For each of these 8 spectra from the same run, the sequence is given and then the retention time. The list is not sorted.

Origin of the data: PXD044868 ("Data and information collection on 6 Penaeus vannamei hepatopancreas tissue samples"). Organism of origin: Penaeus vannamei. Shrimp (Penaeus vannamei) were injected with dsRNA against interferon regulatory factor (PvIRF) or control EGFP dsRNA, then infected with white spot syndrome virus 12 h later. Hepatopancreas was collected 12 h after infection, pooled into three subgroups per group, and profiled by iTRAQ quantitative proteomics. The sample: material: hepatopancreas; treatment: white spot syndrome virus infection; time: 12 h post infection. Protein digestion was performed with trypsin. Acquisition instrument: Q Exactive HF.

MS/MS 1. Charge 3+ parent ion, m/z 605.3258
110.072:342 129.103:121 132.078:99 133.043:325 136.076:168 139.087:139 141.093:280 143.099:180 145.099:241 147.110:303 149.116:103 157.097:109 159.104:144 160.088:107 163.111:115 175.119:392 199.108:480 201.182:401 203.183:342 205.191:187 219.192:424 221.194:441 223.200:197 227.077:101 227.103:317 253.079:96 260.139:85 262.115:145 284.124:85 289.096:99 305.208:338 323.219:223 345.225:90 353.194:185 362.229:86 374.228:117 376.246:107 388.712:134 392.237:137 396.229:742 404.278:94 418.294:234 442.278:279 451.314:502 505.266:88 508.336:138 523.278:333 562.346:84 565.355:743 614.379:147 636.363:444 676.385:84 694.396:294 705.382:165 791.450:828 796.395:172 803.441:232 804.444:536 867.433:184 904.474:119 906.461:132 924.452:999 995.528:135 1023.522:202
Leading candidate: (+304.21)-SMIC(+57.02)AGVPEGGK(+304.21)
Chance of being right: 0.99
Lower-ranked matches: none close
Labelled peaks: 451.31 (y1), 508.34 (y2), 565.36 (y3), 694.40 (y4), 791.45 (y5), 396.23 (y5++), 392.24 (b1), 523.28 (b2), 636.36 (b3), 796.40 (b4), 867.43 (b5), 924.45 (b6), 1023.52 (b7), 676.39 (y4-H2O), 505.27 (b2-H2O), 995.53 (a7), 284.12 (int(PEG)), 289.10 (int(C(+57.02)AG)), 133.04 (immonium C(cam)), 305.21 (whole tag)
Recorded at 31.9 min

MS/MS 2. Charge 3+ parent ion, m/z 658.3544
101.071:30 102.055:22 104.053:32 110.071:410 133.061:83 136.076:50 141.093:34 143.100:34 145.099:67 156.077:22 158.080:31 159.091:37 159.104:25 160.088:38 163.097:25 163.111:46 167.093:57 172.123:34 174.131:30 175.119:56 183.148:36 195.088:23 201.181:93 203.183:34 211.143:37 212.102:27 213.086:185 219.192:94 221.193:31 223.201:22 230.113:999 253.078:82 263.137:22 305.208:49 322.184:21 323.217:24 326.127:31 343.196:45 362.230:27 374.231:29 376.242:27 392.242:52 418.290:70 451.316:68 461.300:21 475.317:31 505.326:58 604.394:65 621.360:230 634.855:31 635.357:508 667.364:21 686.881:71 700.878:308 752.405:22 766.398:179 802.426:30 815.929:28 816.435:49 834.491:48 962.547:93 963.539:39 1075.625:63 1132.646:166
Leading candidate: (+304.21)-SIVTEQIGHMMVLPN
Chance of being right: 0.99
Lower-ranked matches: none close
Labelled peaks: 133.06 (y1), 230.11 (y2), 343.20 (y3), 392.24 (b1), 505.33 (b2), 604.39 (b3), 834.49 (b5), 962.55 (b6), 1075.63 (b7), 1132.65 (b8), 635.36 (b9++), 700.88 (b10++), 766.40 (b11++), 815.93 (b12++), 212.10 (y2-H2O), 213.09 (y2-NH3), 167.09 (int(GH-CO)), 183.15 (int(LP-CO)), 195.09 (int(GH)), 211.14 (int(LP)), 326.13 (int(GHM)), 101.07 (immonium Q), 102.06 (immonium E), 104.05 (immonium M), 110.07 (immonium H), 816.44 (b12++ iso1)
Recorded at 53.4 min

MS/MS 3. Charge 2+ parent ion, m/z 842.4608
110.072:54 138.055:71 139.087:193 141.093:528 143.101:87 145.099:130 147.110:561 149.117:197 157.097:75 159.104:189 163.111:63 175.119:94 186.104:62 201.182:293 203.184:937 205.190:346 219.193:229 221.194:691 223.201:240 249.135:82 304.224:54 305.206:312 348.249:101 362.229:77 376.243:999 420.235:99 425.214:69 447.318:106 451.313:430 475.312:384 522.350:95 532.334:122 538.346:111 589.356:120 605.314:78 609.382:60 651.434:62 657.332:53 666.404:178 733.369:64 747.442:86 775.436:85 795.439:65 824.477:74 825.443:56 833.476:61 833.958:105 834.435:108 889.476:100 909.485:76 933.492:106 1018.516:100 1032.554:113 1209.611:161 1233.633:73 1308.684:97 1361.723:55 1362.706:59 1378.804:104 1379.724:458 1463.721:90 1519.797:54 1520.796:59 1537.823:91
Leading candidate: (+304.21)-AVGGWNEGSAK(+304.21)
Chance of being right: 0.99
Lower-ranked matches: none close
Labelled peaks: 451.31 (y1), 522.35 (y2), 609.38 (y3), 666.40 (y4), 795.44 (y5), 909.49 (y6), 1209.61 (y9), 605.31 (y9++), 1308.68 (y10), 376.24 (b1), 475.31 (b2), 532.33 (b3), 589.36 (b4), 775.44 (b5), 889.48 (b6), 1018.52 (b7), 348.25 (a1), 447.32 (a2), 747.44 (a5), 833.96 (precursor-NH3++)
Recorded at 28.6 min

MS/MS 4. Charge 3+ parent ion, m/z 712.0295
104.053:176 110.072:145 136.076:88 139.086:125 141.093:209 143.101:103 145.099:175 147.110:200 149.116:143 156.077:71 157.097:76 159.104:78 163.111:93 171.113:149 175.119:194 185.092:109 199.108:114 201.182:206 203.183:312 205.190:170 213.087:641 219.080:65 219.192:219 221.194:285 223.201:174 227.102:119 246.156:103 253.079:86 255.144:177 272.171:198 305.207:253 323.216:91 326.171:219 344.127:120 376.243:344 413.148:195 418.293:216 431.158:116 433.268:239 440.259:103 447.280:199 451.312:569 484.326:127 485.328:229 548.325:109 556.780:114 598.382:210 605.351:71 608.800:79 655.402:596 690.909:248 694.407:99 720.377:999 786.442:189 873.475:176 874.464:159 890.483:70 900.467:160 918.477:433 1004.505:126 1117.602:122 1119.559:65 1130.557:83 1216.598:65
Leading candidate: (+304.21)-AATGDPTPDMSMGFK(+304.21)
Chance of being right: 0.99
Lower-ranked matches: none close
Labelled peaks: 451.31 (y1), 598.38 (y2), 655.40 (y3), 786.44 (y4), 873.48 (y5), 1004.51 (y6), 1216.60 (y8), 608.80 (y8++), 376.24 (b1), 447.28 (b2), 548.33 (b3), 605.35 (b4), 720.38 (b5), 918.48 (b7), 1130.56 (b9), 900.47 (b7-H2O), 890.48 (a7), 344.13 (int(PDM)), 431.16 (int(PDMS)), 104.05 (immonium M)
Recorded at 38.7 min

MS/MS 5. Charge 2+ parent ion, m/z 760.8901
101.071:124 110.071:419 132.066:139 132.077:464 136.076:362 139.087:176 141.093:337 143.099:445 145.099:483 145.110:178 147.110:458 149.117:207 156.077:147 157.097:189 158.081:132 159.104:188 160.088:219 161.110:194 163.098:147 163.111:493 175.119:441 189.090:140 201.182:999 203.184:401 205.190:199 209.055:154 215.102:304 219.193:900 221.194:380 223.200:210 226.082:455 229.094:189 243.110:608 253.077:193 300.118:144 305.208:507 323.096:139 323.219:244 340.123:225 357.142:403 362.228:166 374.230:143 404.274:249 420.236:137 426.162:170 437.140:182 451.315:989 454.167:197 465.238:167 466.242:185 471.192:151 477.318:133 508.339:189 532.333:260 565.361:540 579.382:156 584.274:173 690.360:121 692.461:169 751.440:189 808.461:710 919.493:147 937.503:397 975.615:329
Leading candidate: NQNNLEGWNK(+304.21)
Chance of being right: 0.99
Lower-ranked matches: none close
Labelled peaks: 451.32 (y1), 565.36 (y2), 751.44 (y3), 808.46 (y4), 937.50 (y5), 243.11 (b2), 471.19 (b4), 584.27 (b5), 919.49 (y5-H2O), 226.08 (b2-NH3), 340.12 (b3-NH3), 454.17 (b4-NH3), 101.07 (immonium Q)
Recorded at 29.9 min

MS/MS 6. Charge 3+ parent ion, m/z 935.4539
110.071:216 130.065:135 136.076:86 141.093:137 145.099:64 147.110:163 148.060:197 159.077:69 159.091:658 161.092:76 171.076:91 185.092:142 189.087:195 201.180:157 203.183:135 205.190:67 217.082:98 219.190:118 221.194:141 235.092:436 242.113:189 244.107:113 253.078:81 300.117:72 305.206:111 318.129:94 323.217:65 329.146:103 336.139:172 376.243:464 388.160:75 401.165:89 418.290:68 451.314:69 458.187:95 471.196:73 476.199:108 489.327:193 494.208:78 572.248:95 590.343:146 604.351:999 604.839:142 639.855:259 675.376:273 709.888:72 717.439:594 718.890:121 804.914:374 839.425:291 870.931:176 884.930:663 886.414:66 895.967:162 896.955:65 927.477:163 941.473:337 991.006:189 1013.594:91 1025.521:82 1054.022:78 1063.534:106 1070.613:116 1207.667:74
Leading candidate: (+304.21)-AIDIPAQGHAASGDC(+57.02)IVSGWGTTSE
Chance of being right: 0.99
Lower-ranked matches: none close
Labelled peaks: 148.06 (y1), 235.09 (y2), 336.14 (y3), 494.21 (y5), 376.24 (b1), 489.33 (b2), 604.35 (b3), 717.44 (b4), 1013.59 (b7), 1070.61 (b8), 1207.67 (b9), 639.86 (b10++), 675.38 (b11++), 718.89 (b12++), 804.91 (b14++), 884.93 (b15++), 941.47 (b16++), 991.01 (b17++), 217.08 (y2-H2O), 318.13 (y3-H2O), 476.20 (y5-H2O), 709.89 (b12-H2O++), 1025.52 (b18-H2O++), 1054.02 (b19-H2O++), 159.08 (int(AS)), 161.09 (int(TS-CO)), 171.08 (int(TS-H2O)), 189.09 (int(TS)), 244.11 (int(GW)), 388.16 (int(SGWG)), 110.07 (immonium H), 159.09 (immonium W)
Recorded at 44.8 min

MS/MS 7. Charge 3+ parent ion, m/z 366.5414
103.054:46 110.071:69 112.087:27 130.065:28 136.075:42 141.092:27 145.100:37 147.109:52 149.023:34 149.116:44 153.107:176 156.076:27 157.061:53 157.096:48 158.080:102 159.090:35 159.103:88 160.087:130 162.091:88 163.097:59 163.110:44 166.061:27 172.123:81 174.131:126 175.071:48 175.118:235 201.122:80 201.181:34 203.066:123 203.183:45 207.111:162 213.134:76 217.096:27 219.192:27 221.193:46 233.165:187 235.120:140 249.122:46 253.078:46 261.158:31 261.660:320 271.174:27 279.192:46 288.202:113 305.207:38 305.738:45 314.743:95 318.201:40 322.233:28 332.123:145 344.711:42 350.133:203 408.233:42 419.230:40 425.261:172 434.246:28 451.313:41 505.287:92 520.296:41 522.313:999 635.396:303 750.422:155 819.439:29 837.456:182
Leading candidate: IFSDLPHLR
Chance of being right: 0.99
Lower-ranked matches: none close
Labelled peaks: 175.12 (y1), 288.20 (y2), 425.26 (y3), 213.13 (y3++), 522.31 (y4), 261.66 (y4++), 635.40 (y5), 318.20 (y5++), 750.42 (y6), 837.46 (y7), 419.23 (y7++), 261.16 (b2), 271.17 (y2-NH3), 408.23 (y3-NH3), 505.29 (y4-NH3), 819.44 (y7-H2O), 233.17 (a2), 175.07 (int(SD-CO)), 203.07 (int(SD)), 235.12 (int(PH)), 332.12 (int(FSD-H2O)), 350.13 (int(FSD)), 110.07 (immonium H), 112.09 (immonium R-NH3)
Recorded at 38.1 min

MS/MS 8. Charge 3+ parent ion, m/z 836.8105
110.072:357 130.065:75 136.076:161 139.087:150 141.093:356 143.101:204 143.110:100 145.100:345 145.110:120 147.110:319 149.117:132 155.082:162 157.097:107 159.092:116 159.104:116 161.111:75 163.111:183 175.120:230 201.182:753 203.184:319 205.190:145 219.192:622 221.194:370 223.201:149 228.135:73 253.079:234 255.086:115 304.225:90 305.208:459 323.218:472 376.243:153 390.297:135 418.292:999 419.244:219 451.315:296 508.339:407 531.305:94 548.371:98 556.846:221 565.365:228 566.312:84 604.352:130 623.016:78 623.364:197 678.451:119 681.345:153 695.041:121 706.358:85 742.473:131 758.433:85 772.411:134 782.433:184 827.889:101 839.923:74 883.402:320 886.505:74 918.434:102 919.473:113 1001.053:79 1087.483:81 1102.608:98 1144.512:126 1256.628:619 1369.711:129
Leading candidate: (+304.21)-LFINNEFVDGK(+304.21)N(+0.98)GK(+304.21)
Chance of being right: 0.99
Lower-ranked matches: none close
Labelled peaks: 451.32 (y1), 508.34 (y2), 623.36 (y3), 556.85 (y5++), 418.29 (b1), 565.37 (b2), 678.45 (b3), 1001.05 (b12++), 390.30 (a1)
Recorded at 43.6 min